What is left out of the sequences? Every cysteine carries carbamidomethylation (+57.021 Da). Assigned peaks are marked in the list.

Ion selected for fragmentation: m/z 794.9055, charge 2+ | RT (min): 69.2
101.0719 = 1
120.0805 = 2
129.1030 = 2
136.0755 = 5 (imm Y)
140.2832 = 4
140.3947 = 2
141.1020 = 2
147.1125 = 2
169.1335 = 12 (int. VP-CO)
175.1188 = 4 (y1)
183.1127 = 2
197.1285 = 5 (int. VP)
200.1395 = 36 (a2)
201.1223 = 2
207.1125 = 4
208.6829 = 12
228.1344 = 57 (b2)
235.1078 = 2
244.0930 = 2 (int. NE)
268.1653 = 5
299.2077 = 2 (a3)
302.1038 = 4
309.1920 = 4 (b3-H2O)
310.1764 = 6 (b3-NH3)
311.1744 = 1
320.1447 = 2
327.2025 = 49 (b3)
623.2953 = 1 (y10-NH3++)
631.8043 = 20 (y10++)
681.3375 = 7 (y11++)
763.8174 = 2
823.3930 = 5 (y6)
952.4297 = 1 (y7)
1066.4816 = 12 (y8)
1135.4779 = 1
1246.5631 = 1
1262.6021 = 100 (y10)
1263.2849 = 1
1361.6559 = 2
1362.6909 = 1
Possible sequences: {"NLVPVNENEEYLR": 0.99}
Modifications: none
Molecular formula: C69H109N19O24
Calculated monoisotopic mass: 1587.7893 Da
Precursor error: +4.5 ppm
Explained intensity: 85%
Bonds covered: 6 of 12
Neutral mass: 1587.796 Da
Order not fixed by the main ion series: N1-L2, P4-V5, N8-L12

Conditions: Taxon: Arabidopsis thaliana. enzyme=trypsin. Tandem mass spectra were obtained on Q Exactive HF by means of HCD fragmentation.